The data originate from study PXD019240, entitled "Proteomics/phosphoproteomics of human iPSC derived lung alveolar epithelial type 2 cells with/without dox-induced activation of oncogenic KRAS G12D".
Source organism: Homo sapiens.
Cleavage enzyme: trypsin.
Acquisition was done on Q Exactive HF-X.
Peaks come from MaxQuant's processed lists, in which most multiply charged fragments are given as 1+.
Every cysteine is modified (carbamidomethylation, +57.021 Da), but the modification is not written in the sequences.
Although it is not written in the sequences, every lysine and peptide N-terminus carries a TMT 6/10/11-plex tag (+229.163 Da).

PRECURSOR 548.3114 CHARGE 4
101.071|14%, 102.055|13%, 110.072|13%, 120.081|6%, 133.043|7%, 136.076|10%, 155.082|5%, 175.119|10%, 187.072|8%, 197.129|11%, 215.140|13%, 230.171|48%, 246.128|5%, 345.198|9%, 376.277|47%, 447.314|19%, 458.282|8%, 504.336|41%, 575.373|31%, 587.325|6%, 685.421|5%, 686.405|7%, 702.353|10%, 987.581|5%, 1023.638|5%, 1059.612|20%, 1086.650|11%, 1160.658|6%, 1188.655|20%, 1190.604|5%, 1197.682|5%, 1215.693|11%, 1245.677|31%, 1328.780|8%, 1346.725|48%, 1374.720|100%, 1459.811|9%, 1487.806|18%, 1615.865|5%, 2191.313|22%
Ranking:
1) DLEDKEGEIQAGAK | almost certain
Formula: C86[13C]12H163N20[15N]3O32 | Monoisotopic mass: 2189.2148 Da | Error: +0.8 ppm | Share of listed intensity explained: 77% | Cleavages seen: 13 of 13 | From protein: Cytoplasmic dynein 1 intermediate chain 2 (DYNC1I2, Q13409) | Location: 251-264 | Protein's organism: Homo sapiens | Observed mass: 2189.216 Da | Order not fixed by the main ion series: none
Identified fragments: 376.277 y1 | 447.314 y2 | 504.336 y3 | 575.373 y4 | 345.198 b1 | 458.282 b2 | 587.325 b3 | 702.353 b4 | 1059.612 b5 | 1188.655 b6 | 1245.677 b7 | 1374.720 b8 | 1487.806 b9 | 1615.865 b10 | 686.405 y5-17 | 1160.658 a6 | 1346.725 a8 | 1459.811 a9 | 187.072 internal EG | 101.071 Imm-Q | 102.055 Imm-E | 230.171 whole tag